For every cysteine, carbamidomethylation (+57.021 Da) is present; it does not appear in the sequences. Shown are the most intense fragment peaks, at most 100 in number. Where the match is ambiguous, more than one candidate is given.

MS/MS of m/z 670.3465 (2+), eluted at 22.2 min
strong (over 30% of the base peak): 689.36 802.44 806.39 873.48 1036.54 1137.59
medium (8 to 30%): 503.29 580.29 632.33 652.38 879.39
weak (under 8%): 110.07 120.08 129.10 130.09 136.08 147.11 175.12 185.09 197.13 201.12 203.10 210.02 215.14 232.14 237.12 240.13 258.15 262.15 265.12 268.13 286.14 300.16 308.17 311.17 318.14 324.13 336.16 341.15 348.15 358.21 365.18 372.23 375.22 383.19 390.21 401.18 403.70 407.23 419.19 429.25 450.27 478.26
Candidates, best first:
1) TTTYALGELQSR: high, 99%
Formula: C57H94N16O21
Monoisotopic mass: 1338.6779 Da
Precursor mass error: +0.4 ppm
Share of listed intensity explained: 77%
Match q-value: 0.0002
Protein match: Tr-type G domain-containing protein (PPAR00522_LOCUS1268, A0A7S0UNC2)
Location: 636-647
Residues the ladder does not order: none
Peak assignments: 136.08 = Y immonium, 175.12 = y1, 185.09 = b2-H2O, 203.10 = b2, 237.12 = int(TY-CO), 262.15 = y2, 265.12 = int(TY), 286.14 = b3-H2O, 300.16 = int(LGE), 318.14 = int(TYA-H2O), 336.16 = int(TYA), 390.21 = y3, 503.29 = y4, 632.33 = y5, 689.36 = y6, 802.44 = y7, 873.48 = y8, 1036.54 = y9, 1137.59 = y10

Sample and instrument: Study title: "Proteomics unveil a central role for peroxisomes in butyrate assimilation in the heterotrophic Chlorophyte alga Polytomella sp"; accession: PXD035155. The analysed material came from Polytomella sp. SAG 198.80. Sample conditions: strain: SAG 198.80; material: cells; medium: HAP medium with acetate (1 gC/L); time: exponential growth phase. Digestion: trypsin. The measurements were made on Q Exactive HF.